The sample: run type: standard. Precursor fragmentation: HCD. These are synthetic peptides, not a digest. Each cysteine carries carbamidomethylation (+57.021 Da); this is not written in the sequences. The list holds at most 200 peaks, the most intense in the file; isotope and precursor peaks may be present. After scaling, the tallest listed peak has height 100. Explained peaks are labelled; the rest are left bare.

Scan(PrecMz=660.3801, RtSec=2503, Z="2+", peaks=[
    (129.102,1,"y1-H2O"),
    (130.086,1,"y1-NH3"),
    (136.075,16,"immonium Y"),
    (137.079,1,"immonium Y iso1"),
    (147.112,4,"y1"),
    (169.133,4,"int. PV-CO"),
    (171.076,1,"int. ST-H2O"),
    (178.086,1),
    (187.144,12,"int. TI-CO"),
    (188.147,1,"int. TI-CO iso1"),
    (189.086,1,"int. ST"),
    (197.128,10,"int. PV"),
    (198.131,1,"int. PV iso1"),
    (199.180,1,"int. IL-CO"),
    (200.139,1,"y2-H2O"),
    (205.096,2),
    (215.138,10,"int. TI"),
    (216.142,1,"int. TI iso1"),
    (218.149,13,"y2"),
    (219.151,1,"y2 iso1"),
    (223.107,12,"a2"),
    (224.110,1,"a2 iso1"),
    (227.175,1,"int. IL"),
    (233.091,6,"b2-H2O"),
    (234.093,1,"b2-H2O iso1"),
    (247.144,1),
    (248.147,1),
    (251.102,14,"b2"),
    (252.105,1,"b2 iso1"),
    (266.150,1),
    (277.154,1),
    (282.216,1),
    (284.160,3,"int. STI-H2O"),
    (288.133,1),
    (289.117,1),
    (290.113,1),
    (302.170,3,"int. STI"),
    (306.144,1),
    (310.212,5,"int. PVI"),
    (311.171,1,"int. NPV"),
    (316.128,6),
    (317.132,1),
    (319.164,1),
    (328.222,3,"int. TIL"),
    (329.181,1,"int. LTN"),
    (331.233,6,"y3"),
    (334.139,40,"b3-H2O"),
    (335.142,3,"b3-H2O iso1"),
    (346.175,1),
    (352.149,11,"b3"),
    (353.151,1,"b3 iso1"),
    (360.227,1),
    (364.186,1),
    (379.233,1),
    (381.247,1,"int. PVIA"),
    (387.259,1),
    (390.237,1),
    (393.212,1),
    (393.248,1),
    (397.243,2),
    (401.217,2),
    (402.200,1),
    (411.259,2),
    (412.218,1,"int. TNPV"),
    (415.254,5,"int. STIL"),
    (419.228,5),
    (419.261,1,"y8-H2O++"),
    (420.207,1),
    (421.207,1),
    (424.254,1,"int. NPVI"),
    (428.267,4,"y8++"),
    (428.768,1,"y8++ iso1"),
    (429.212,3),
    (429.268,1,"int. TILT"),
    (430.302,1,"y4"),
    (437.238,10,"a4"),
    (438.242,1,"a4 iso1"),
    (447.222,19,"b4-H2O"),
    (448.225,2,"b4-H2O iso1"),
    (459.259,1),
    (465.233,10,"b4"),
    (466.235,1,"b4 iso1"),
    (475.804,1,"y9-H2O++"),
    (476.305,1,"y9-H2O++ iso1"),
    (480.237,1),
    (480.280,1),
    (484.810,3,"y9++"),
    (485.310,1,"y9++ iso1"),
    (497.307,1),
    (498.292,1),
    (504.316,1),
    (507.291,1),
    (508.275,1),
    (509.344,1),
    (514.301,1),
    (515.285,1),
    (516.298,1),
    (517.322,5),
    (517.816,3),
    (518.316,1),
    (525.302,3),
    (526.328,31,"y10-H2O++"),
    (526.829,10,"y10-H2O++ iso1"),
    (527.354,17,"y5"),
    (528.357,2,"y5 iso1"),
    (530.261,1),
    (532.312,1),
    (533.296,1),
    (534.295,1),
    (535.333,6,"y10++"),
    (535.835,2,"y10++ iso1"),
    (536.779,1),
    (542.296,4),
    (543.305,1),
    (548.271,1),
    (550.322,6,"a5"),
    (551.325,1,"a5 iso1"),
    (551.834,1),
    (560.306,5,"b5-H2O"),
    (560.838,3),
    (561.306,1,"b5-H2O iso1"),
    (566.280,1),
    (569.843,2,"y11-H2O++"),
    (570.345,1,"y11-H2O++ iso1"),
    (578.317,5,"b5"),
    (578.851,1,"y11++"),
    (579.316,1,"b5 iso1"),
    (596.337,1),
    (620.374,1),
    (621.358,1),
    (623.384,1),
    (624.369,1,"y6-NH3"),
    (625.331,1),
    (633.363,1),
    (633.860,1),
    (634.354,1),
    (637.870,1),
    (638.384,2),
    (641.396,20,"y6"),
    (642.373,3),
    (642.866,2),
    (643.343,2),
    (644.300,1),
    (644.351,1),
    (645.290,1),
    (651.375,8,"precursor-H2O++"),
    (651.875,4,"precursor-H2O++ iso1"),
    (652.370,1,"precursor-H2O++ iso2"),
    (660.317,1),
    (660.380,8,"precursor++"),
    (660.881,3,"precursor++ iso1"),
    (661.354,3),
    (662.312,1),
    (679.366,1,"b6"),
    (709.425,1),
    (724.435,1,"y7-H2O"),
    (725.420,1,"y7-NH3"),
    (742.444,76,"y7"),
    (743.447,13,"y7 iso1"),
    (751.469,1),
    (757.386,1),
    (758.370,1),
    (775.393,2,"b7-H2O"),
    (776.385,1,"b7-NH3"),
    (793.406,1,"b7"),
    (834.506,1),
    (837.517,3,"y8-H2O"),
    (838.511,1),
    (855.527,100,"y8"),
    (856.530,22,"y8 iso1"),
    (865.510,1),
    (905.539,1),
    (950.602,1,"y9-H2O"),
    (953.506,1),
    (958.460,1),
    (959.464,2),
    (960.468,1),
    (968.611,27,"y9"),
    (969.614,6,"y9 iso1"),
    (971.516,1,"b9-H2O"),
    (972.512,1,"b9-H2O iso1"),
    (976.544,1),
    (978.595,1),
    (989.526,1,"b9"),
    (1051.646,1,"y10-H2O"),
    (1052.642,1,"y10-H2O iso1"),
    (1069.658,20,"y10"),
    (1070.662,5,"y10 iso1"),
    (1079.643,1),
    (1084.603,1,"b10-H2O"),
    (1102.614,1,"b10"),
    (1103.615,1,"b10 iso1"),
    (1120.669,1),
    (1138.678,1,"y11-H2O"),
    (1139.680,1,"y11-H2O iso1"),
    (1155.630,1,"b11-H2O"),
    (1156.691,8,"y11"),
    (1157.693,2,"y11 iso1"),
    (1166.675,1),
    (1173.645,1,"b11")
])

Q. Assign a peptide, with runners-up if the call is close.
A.
#1 YSTILTNPVIAK (prob. 99%)